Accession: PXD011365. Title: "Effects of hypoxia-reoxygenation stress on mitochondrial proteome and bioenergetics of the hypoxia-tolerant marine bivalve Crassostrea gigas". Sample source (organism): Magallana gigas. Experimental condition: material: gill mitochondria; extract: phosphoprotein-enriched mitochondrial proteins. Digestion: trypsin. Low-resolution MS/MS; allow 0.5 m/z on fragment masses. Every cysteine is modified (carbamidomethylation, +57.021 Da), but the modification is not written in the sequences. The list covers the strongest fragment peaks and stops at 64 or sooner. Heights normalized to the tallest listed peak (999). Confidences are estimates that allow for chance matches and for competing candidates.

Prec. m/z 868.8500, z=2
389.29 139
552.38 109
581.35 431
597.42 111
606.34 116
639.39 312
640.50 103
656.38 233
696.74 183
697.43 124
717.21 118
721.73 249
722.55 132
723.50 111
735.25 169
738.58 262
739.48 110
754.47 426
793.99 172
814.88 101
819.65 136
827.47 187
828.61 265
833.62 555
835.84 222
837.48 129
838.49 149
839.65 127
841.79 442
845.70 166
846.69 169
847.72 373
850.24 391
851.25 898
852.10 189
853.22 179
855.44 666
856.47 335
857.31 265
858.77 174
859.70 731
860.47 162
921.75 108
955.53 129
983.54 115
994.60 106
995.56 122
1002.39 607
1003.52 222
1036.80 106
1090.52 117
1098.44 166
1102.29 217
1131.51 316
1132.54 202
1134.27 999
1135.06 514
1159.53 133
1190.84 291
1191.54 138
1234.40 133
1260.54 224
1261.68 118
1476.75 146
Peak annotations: no ion series assigned
Top hit: unidentified